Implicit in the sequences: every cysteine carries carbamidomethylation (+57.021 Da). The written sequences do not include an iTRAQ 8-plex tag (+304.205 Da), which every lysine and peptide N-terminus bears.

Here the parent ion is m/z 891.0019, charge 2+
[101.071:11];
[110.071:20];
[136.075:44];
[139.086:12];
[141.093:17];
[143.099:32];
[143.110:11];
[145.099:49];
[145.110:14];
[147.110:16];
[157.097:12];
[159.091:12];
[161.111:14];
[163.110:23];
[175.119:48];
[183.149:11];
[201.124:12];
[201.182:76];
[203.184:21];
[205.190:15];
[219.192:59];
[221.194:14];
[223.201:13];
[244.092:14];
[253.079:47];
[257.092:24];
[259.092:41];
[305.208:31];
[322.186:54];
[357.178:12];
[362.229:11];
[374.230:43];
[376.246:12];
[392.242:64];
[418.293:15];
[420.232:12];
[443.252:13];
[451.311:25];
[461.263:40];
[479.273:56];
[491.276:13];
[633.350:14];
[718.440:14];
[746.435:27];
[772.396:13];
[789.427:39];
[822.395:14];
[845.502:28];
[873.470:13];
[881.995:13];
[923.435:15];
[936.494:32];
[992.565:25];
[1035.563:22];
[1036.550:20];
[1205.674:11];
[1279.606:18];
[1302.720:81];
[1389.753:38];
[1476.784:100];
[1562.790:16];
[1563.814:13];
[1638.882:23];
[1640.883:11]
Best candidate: SSPGLVFPLQEFR
Match probability: 0.99
Modifications: only the fixed ones
Calculated monoisotopic mass: 1779.9826 Da
Intensity explained: 38%
Backbone bonds with an ion: 9 of 12
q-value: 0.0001
Measured neutral mass: 1779.989 Da
Residues the ladder does not order: P8-E11
Explained peaks: 175.119 (y1), 322.186 (y2), 789.427 (y6), 936.494 (y7), 1035.563 (y8), 1205.674 (y10), 1302.720 (y11), 1389.753 (y12), 392.242 (b1), 479.273 (b2), 633.350 (b4), 746.435 (b5), 845.502 (b6), 992.565 (b7), 772.396 (y6-NH3), 461.263 (b2-H2O), 718.440 (a5), 881.995 (precursor-H2O 2+), 101.071 (immonium Q)

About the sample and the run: Sample origin: Penaeus vannamei. Sample conditions: material: hepatopancreas; treatment: white spot syndrome virus infection; time: 12 h post infection. Enzymatic digestion was performed using trypsin. These spectra were measured on Q Exactive HF.